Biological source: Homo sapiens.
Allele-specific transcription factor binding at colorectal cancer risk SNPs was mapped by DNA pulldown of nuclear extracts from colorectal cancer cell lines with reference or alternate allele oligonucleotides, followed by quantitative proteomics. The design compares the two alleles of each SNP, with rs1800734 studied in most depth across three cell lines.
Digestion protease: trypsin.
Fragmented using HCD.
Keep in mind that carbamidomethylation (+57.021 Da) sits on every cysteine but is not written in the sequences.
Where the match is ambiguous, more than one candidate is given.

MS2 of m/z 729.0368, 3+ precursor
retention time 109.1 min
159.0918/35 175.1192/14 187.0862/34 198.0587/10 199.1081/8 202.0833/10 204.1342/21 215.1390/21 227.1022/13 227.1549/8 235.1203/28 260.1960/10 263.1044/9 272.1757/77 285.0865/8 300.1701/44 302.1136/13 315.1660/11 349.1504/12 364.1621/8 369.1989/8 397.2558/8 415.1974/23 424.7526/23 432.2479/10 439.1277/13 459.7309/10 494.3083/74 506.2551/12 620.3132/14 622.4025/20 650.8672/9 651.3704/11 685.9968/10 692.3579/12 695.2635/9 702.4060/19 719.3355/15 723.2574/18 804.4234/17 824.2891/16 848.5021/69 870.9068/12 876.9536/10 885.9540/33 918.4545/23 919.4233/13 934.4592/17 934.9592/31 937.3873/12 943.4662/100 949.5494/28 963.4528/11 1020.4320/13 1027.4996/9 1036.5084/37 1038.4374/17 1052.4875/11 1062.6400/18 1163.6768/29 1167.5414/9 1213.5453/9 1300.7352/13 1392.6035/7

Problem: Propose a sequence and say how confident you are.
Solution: LWDYCFHTLTPEKPHLK
Confidence in the match: 0.99

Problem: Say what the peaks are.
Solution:
| m/z | ion |
|---|---|
| 159.0918 | immonium W |
| 199.1081 | internal TP |
| 215.1390 | internal TL |
| 227.1022 | internal PE |
| 235.1203 | internal PH |
| 260.1960 | y2 |
| 272.1757 | a2 |
| 300.1701 | b2 |
| 302.1136 | internal WD |
| 397.2558 | y3 |
| 415.1974 | b3 |
| 424.7526 | y7++ |
| 439.1277 | internal DYC |
| 494.3083 | y4 |
| 622.4025 | y5 |
| 650.8672 | y11++ |
| 651.3704 | y11++ isotope |
| 804.4234 | y13++ |
| 848.5021 | y7 |
| 876.9536 | y14-H2O++ |
| 885.9540 | y14++ |
| 934.4592 | y15-H2O++ |
| 934.9592 | y15-NH3++ |
| 943.4662 | y15++ |
| 949.5494 | y8 |
| 963.4528 | b15++ |
| 1027.4996 | y16-H2O++ |
| 1036.5084 | y16++ |
| 1163.6768 | y10 |
| 1300.7352 | y11 |
Likely also present: NSFEGSAIPEHPEFSTFNPESVHGHR (4+), giving y1 175.1192, b2 202.0833, b3 349.1504, y3 369.1989, y4 506.2551, y6 692.3579, y8 918.4545